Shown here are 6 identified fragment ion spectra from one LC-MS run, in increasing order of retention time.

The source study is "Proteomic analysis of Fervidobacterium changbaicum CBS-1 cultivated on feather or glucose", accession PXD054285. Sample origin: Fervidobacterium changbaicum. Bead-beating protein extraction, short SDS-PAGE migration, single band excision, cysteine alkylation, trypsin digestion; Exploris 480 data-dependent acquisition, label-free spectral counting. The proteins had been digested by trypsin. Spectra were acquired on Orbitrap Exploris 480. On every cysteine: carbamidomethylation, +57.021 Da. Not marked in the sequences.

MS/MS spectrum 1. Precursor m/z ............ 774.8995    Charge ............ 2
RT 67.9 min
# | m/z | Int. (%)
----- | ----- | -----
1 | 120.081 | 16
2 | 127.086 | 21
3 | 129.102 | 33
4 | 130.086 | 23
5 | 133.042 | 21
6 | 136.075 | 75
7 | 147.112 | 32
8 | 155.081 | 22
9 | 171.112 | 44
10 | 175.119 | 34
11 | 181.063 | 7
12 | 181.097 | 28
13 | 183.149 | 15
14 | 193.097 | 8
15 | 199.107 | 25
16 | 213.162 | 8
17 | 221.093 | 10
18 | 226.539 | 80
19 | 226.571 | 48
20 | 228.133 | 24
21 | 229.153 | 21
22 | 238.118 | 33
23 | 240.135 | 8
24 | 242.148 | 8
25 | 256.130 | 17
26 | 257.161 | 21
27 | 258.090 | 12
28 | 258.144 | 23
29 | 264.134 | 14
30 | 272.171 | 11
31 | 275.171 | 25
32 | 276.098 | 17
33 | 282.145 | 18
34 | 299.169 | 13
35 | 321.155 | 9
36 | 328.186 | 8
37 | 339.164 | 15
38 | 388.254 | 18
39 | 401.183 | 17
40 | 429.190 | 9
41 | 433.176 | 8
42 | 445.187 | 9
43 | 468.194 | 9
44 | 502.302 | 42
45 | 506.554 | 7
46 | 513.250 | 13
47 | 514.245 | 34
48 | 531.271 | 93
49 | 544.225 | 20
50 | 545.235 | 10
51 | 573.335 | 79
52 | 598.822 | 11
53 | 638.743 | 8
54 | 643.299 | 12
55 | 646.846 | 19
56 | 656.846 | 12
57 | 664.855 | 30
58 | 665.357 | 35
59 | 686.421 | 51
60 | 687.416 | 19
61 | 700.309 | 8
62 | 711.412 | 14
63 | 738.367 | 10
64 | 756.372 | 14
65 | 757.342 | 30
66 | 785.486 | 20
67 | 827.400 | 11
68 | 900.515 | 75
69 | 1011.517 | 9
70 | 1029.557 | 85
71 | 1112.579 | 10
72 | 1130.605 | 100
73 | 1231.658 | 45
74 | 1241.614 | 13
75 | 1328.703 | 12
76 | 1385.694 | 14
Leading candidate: YGPTTEDVIANLQK
Confidence in the match: confident
Matched intensity: 60%
Cleavages seen: 12 of 13
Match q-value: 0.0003
Assignments: y10 (1130.61) | y9 (1029.56) | y5 (573.34) | Imm-Y (136.08) | y8 (900.52) | y6 (686.42) | y11 (1231.66) | int(PT-CO) (171.11) | y4 (502.30) | y12(2+)+i (665.36) | y1-H2O (129.10) | int(GPT-H2O) (238.12) | y1 (147.11) | y12(2+) (664.86) | int(PT-H2O) (181.10) | y2 (275.17) | int(PT) (199.11) | int(NL) (228.13) | y2-NH3 (258.14) | y1-NH3 (130.09) | int(GP) (155.08) | int(GP-CO) (127.09) | y2-H2O (257.16) | y7 (785.49) | int(PTTED) (544.23) | y3 (388.25) | b4-H2O (401.18) | int(GPT) (256.13) | int(IAN) (299.17) | y12 (1328.70) | b2 (221.09) | int(VI) (213.16) | int(LQ) (242.15) | int(DVI) (328.19) | a2 (193.10)

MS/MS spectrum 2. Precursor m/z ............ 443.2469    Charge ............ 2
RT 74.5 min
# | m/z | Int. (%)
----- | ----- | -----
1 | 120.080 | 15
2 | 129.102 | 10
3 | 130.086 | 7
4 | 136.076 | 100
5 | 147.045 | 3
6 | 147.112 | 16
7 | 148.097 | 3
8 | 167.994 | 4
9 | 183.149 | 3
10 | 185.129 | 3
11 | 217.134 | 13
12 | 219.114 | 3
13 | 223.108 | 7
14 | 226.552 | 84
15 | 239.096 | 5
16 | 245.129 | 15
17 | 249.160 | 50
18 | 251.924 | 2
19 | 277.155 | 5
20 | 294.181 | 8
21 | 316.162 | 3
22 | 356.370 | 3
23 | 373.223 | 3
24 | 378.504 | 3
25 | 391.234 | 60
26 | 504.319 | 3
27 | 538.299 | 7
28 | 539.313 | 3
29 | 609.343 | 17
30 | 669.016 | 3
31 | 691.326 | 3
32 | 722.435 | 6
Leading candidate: YIAFPFK
Confidence in the match: confident
Matched intensity: 72%
Cleavages seen: 6 of 6
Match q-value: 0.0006
Assignments: Imm-Y (136.08) | y3 (391.23) | a2 (249.16) | y5 (609.34) | y1 (147.11) | int(FP) (245.13) | Imm-F (120.08) | int(FP-CO) (217.13) | y1-H2O (129.10) | y2 (294.18) | y1-NH3 (130.09) | y4 (538.30) | y6 (722.44) | b2 (277.16) | y3-H2O (373.22) | int(AF) (219.11) | int(IA) (185.13)

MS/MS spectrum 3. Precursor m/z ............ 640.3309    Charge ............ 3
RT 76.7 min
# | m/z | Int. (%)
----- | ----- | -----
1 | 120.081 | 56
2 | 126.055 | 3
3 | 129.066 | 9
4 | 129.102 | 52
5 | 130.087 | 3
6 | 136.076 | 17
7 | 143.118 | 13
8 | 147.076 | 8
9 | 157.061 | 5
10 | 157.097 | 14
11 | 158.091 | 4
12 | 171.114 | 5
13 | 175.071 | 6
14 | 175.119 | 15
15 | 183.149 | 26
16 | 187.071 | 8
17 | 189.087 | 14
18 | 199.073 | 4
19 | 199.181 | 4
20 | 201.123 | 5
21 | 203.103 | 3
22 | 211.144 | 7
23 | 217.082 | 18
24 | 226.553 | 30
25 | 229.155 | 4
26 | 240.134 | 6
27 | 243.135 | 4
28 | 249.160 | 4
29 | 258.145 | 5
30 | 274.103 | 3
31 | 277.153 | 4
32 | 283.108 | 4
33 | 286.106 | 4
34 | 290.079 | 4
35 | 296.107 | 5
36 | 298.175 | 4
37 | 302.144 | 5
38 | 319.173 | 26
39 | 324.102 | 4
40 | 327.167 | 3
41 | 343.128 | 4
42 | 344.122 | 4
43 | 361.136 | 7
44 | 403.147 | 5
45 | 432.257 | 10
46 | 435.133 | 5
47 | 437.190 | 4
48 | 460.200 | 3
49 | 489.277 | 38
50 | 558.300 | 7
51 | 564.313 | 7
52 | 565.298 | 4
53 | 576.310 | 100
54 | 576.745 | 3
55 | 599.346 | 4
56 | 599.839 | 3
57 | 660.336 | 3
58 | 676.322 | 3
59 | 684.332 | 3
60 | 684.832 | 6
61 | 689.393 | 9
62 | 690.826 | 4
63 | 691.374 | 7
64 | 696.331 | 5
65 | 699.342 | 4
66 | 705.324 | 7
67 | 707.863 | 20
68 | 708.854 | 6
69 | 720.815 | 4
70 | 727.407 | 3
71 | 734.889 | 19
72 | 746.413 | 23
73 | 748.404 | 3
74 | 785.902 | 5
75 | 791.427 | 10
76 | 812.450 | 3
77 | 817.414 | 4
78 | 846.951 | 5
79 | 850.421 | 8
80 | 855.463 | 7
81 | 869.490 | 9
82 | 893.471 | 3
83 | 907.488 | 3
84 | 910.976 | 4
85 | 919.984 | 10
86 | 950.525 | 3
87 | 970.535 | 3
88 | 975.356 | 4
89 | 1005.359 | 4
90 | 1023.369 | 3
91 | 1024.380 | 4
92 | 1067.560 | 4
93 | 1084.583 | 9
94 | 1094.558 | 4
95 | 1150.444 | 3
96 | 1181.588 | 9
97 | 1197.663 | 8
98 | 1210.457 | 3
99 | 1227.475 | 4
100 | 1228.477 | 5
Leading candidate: GVECYIINTGFYLNKK
Confidence in the match: fairly confident
Matched intensity: 21%
Cleavages seen: 6 of 15
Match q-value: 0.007
Assignments: Imm-F (120.08) | a2 (129.10) | Imm-Y (136.08) | b2 (157.10) | y9 (1084.58) | y7 (869.49) | y10 (1197.66) | a3 (258.15) | y13(2+) (817.41) | y9-NH3 (1067.56) | y10(2+) (599.35) | y1-NH3 (130.09) | y8 (970.54)

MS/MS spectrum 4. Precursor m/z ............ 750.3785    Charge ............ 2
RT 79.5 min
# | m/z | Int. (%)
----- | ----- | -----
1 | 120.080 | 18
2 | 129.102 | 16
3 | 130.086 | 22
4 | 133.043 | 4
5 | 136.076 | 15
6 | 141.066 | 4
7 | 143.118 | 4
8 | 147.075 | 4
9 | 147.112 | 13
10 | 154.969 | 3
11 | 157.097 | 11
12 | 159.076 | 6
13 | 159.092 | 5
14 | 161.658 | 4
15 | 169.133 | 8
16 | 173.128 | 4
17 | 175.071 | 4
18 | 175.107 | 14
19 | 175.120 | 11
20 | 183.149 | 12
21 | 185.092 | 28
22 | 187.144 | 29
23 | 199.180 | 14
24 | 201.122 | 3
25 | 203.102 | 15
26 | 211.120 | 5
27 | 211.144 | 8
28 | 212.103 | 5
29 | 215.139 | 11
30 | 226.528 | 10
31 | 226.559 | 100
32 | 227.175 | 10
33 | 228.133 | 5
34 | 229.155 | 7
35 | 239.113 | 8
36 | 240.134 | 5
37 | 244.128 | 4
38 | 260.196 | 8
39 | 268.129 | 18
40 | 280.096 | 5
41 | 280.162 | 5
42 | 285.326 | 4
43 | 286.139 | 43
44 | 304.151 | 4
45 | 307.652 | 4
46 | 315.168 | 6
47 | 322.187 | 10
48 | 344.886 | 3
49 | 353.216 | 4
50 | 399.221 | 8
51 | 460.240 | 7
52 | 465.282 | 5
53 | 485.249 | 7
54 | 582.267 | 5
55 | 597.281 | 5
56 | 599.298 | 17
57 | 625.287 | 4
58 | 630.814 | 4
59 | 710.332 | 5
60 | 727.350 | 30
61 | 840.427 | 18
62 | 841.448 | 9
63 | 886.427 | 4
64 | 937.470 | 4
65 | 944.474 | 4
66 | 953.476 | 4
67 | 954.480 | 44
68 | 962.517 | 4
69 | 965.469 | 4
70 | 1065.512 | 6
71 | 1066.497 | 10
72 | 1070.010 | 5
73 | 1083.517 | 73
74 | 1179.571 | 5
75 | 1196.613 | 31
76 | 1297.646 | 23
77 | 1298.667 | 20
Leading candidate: TTTIENLQNYFR
Confidence in the match: confident
Matched intensity: 53%
Cleavages seen: 10 of 11
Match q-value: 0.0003
Assignments: y8 (1083.52) | y7 (954.48) | b3-H2O (286.14) | y9 (1196.61) | y5 (727.35) | int(TI-CO) (187.14) | b2-H2O (185.09) | y10 (1297.65) | y6 (840.43) | Imm-F (120.08) | y4 (599.30) | b2 (203.10) | Imm-Y (136.08) | a2 (175.11) | int(TI) (215.14) | y1 (175.12) | y8-NH3 (1066.50) | y2 (322.19) | b4-H2O (399.22) | y3 (485.25) | y8-H2O (1065.51) | y9-NH3 (1179.57) | int(NL) (228.13) | y5-NH3 (710.33) | y4-NH3 (582.27) | y7-NH3 (937.47) | b3 (304.15)

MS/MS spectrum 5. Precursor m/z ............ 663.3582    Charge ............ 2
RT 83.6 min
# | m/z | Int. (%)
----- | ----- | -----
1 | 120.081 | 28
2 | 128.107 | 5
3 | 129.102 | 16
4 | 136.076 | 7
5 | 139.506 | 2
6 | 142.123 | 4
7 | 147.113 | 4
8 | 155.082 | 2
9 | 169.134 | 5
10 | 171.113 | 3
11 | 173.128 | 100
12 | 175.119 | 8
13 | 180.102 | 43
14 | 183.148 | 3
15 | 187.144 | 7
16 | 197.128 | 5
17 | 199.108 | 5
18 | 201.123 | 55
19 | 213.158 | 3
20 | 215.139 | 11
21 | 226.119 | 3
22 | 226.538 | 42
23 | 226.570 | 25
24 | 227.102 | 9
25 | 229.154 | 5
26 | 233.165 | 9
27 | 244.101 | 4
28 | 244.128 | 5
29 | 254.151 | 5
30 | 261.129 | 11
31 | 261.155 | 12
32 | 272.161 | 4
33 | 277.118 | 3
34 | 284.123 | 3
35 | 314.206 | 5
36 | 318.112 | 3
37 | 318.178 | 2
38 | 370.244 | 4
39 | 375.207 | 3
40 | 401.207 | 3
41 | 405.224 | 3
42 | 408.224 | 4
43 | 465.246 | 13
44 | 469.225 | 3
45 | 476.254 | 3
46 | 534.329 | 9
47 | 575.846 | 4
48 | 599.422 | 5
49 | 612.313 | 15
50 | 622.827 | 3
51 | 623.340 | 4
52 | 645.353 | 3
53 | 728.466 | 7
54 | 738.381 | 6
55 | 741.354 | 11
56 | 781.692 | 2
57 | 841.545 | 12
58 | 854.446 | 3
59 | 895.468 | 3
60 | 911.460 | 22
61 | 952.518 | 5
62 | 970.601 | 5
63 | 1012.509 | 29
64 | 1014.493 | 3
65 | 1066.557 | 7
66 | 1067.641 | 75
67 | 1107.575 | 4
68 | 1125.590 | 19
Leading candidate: TVLTGLEFGFNK
Confidence in the match: confident
Matched intensity: 51%
Cleavages seen: 10 of 11
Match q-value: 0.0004
Assignments: a2 (173.13) | b2 (201.12) | y9 (1012.51) | Imm-F (120.08) | y8 (911.46) | y10 (1125.59) | y1-H2O (129.10) | y5 (612.31) | y4 (465.25) | y2 (261.16) | int(LT) (215.14) | y6 (741.35) | int(LT-CO) (187.14) | y2-NH3 (244.13) | int(LTG-H2O) (254.15) | b3 (314.21) | int(LT-H2O) (197.13) | y3 (408.22) | y1 (147.11) | int(LTG) (272.16) | y10-H2O (1107.58) | int(GL) (171.11) | int(EF) (277.12) | y7 (854.45) | int(VL) (213.16)

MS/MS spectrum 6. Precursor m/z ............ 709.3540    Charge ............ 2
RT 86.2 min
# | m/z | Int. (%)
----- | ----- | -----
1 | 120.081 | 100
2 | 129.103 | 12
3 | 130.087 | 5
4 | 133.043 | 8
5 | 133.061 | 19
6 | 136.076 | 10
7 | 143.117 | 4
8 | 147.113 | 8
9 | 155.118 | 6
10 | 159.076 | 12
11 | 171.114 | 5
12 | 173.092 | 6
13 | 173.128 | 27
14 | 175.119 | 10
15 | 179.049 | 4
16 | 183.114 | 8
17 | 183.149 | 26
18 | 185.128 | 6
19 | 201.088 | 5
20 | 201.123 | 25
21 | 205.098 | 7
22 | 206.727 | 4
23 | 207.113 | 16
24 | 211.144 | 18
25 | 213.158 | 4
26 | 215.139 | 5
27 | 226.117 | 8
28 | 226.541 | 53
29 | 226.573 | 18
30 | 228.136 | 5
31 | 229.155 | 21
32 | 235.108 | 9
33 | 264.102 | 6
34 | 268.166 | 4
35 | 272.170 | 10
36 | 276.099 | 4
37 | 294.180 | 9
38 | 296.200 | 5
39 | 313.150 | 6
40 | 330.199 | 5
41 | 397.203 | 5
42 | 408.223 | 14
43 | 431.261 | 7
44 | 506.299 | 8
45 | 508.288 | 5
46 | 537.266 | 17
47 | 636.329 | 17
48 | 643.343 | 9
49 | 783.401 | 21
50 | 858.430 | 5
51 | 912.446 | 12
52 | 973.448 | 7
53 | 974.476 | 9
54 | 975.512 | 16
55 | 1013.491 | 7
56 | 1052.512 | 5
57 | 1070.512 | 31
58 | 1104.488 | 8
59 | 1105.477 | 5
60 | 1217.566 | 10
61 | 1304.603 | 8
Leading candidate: LSFGTEFVENFK
Confidence in the match: confident
Matched intensity: 49%
Cleavages seen: 11 of 11
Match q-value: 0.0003
Assignments: Imm-F (120.08) | y9 (1070.51) | a2 (173.13) | b2 (201.12) | y6 (783.40) | y4 (537.27) | y5 (636.33) | int(SF-CO) (207.11) | y3 (408.22) | y7 (912.45) | y1-H2O (129.10) | int(GT) (159.08) | y2 (294.18) | int(SF) (235.11) | b2-H2O (183.11) | y1 (147.11) | y11 (1304.60) | y8 (1013.49) | int(FG) (205.10) | y9-H2O (1052.51) | y1-NH3 (130.09)